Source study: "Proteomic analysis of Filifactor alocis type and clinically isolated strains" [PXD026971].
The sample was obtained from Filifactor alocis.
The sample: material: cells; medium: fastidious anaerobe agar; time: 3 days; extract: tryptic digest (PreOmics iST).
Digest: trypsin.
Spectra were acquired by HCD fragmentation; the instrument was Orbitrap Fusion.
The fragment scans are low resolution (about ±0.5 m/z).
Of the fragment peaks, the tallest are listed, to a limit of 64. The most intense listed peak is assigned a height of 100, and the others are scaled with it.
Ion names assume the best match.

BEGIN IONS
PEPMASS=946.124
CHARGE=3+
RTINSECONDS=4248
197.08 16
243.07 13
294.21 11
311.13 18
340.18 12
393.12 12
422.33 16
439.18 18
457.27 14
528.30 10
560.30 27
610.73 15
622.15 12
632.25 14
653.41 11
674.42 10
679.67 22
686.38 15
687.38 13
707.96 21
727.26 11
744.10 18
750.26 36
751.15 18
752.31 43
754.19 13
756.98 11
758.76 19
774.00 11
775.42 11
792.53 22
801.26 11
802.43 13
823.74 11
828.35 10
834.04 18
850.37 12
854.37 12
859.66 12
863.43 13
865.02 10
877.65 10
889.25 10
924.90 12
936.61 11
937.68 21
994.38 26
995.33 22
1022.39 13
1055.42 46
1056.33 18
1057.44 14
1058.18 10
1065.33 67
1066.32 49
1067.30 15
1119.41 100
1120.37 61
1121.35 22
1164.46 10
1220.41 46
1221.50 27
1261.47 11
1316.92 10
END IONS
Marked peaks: y2 294.21 | y3 393.12 | y3 2+ 197.08 | y5 653.41 | y6 750.26 | y9 1022.39 | y10 1119.41 | y10 2+ 560.30 | y11 1220.41 | y11 2+ 610.73 | b5 622.15 | b6 2+ 340.18 | b8 863.43 | b9 994.38 | b10 1065.33 | b12 1261.47 | b14 2+ 752.31 | b16 2+ 859.66 | b16-H2O 2+ 850.37 | y6 isotope 751.15 | b10 isotope 1066.32 | y10 isotope 1120.37 | y11 isotope 1221.50
Candidate sequences:
- YTHGYGLAMAPVNQLTPSGQPEMVM[+15.9949]K (very likely, 95%)
Modified residues: oxidation on M25; Calculated monoisotopic mass: 2835.3394 Da; Intensity explained: 51%; Bond coverage: 14 of 25; Source protein: UPF0182 protein HMPREF0389_01257 (HMPREF0389_01257, D6GT20); Position in protein: 439-464; Organism: Filifactor alocis; Observed mass: 2835.350 Da; Order not fixed by the main ion series: Y1-Y5, L7-A8, P11-V12, N13-Q14, S18-Q20, E22-M23, M25-K26